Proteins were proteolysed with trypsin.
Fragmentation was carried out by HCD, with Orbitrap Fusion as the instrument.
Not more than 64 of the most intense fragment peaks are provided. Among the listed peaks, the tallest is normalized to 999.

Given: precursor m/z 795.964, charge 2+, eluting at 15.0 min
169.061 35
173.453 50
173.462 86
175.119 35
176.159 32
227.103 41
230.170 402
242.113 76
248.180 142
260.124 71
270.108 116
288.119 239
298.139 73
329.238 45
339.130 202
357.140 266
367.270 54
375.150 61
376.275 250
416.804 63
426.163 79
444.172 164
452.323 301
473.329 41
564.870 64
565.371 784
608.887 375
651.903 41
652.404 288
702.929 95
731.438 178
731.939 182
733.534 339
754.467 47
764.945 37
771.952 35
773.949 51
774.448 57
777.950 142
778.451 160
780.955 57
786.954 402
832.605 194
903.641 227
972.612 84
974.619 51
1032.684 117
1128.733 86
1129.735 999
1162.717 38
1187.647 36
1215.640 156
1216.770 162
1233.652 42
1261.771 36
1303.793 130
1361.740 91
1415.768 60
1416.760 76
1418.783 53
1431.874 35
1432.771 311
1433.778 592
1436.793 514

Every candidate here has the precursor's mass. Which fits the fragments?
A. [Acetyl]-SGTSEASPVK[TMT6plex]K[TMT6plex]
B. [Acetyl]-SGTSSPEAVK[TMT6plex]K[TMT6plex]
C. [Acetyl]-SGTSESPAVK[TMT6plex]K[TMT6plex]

B fits best.

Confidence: 90%
Assigned peaks:
- 169.061: b2-18
- 227.103: int(PE)
- 230.170: intact tag
- 260.124: a3
- 270.108: b3-18
- 288.119: b3
- 298.139: int(PEA)
- 357.140: b4-18
- 375.150: b4
- 376.275: y1
- 444.172: b5-18
- 565.371: y6^2
- 608.887: y7^2
- 652.404: y8^2
- 702.929: y9^2
- 731.438: y10^2
- 731.939: y10^2 M+1
- 733.534: y2
- 754.467: int(PEAVK[TMT6plex])
- 786.954: prec-18^2
- 832.605: y3
- 903.641: y4
- 1032.684: y5
- 1129.735: y6
- 1187.647: a10
- 1215.640: b10
- 1216.770: y7
- 1303.793: y8